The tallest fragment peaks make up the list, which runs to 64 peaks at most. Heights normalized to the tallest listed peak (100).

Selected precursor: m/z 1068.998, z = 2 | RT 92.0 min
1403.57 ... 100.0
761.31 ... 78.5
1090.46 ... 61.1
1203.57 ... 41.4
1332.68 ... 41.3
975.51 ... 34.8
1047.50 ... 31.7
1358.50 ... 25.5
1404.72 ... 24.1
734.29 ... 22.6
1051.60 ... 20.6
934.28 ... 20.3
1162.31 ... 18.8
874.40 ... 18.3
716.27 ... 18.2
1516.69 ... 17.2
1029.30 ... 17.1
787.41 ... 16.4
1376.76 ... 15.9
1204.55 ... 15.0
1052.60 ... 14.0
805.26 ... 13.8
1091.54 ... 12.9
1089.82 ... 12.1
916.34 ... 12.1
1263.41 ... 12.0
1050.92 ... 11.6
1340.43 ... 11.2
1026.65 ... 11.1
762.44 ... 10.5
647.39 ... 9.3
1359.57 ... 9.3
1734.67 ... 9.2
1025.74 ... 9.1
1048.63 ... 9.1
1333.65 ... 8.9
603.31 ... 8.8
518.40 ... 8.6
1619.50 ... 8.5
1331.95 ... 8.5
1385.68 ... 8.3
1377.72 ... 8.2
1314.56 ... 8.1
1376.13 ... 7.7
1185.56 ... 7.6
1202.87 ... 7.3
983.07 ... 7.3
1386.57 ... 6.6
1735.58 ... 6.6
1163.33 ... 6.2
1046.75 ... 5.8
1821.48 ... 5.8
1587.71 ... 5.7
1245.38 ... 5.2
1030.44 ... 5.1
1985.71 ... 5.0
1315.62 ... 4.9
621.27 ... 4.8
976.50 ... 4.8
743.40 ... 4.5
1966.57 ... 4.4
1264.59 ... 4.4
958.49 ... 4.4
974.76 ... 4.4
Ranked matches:
- TAFDDAIAELDTLNEDSYK(+6.02): 99%
PTMs: a heavy SILAC label on K19 | Monoisotopic mass: 2135.9842 Da | Explained intensity: 75% | Bonds covered: 13 of 18 | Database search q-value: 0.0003 | Order not fixed by the main ion series: T1-A2, F3-D5, S17-K19
Fragment matches: 518.40 (y(4)); 603.31 (b(6)-H2O); 621.27 (b(6)); 647.39 (y(5)); 716.27 (b(7)-H2O); 734.29 (b(7)); 743.40 (y(6)-H2O); 761.31 (y(6)); 762.44 (y(6) 13C); 787.41 (b(8)-H2O); 805.26 (b(8)); 874.40 (y(7)); 916.34 (b(9)-H2O); 934.28 (b(9)); 958.49 (y(8)-NH3); 975.51 (y(8)); 976.50 (y(8) 13C); 983.07 (y(17)^2+); 1047.50 (b(10)); 1048.63 (b(10) 13C); 1090.46 (y(9)); 1091.54 (y(9) 13C); 1185.56 (y(10)-H2O); 1203.57 (y(10)); 1204.55 (y(10) 13C); 1263.41 (b(12)); 1264.59 (b(12) 13C); 1314.56 (y(11)-H2O); 1332.68 (y(11)); 1333.65 (y(11) 13C); 1376.76 (b(13)); 1377.72 (b(13) 13C); 1385.68 (y(12)-H2O); 1403.57 (y(12)); 1404.72 (y(12) 13C); 1516.69 (y(13)); 1587.71 (y(14)); 1734.67 (b(16)); 1735.58 (b(16) 13C)

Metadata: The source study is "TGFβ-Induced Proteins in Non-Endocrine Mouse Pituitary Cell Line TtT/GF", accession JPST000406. Sample organism: Mus musculus. The sample: strain: TtT/GF; material: cultured cells; silac mix: vehicle (light) and SB431542 TGFβ receptor I inhibitor (heavy); fraction: fraction 1. Digestion protease: trypsin. Instrument of acquisition: LTQ Orbitrap. The fragment scans are low resolution (about ±0.5 m/z).